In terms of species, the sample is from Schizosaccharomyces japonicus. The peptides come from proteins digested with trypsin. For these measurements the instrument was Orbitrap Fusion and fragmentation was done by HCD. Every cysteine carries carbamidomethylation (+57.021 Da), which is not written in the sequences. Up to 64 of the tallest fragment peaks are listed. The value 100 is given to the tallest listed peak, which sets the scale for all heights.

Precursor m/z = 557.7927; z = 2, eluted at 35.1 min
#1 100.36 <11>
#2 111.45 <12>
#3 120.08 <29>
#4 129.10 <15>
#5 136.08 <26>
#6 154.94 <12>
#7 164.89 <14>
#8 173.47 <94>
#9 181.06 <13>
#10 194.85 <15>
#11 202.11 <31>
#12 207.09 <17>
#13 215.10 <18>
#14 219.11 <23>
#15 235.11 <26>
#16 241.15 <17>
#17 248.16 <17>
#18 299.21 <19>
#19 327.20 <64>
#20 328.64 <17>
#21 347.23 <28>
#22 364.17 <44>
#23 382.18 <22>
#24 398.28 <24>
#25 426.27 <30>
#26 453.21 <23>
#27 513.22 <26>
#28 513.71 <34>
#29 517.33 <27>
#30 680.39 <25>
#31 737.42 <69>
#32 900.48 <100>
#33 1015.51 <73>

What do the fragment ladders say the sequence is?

Charge 2+ and m/z 557.7927 put the neutral mass of the precursor at 1113.571 Da.

y series, C-terminal residue first, counted from water plus a proton (19.018):
y2 248.16: +229.14 = tentatively K + T, order unknown
y3 347.23: +99.07 = V
y5 517.33: +170.10 = tentatively A + V, or G + L/I, order unknown
y6 680.39: +163.06 = Y
y7 737.42: +57.03 = G
y8 900.48: +163.06 = Y
y9 1015.51: +115.03 = D
Taking the last y ion from MH+ leaves 99.07 = V

These singly charged ions give only part of the sequence: VDYGY{170.10}V{229.14}.

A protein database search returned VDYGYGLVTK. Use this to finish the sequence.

The gap of 170.10 is GL, calculated 170.106.
The gap of 229.14 is TK, calculated 229.143.
The peptide's calculated mass is 1113.571 Da.

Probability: 99%
Peaks accounted for:
129.10: y1-H2O
136.08: imm Y
215.10: b2
248.16: y2
347.23: y3
517.33: y5
680.39: y6
737.42: y7
900.48: y8
1015.51: y9